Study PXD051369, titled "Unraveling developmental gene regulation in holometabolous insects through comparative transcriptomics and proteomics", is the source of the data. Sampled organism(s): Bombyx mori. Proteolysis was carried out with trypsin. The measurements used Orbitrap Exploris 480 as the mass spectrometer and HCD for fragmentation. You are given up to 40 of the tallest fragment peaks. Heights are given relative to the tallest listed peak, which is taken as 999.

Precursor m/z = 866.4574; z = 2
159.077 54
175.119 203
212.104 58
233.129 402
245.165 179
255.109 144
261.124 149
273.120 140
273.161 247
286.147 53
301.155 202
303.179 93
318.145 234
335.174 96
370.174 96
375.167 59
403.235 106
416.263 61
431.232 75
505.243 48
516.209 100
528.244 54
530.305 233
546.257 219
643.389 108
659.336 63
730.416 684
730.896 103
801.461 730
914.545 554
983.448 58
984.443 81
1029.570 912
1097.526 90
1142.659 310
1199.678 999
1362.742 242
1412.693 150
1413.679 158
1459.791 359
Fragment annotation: 175.12 [y1 +R], 303.18 [y2 +Q], 416.26 [y3 +I], 530.31 [y4 +N], 643.39 [y5 +I], 730.42 [y6 +S], 801.46 [y7 +A], 914.55 [y8 +L], 1029.57 [y9 +D], 1142.66 [y10 +L], 1199.68 [y11 +G], 1362.74 [y12 +Y], 1459.79 [y13 +P], 159.08 [b2 +GT], 273.12 [b3 +N], 370.17 [b4 +P], 255.11 [b3-H2O], 516.21 [b5-NH3], 212.10 [NP internal], 233.13 [PY-CO internal], 261.12 [PY internal], 318.15 [PYG internal], 375.17 [NPY internal], 431.23 [PYGL internal], 546.26 [PYGLD internal]
Best match: GTNPYGLDLASINIQR
ID confidence: 99%
Mods: none; Formula: C75H122N22O25; Monoisotopic mass: 1730.8951 Da; Share of listed intensity explained: 81%; Backbone bonds with an ion: 14 of 15; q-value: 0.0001; Precursor neutral mass: 1730.900 Da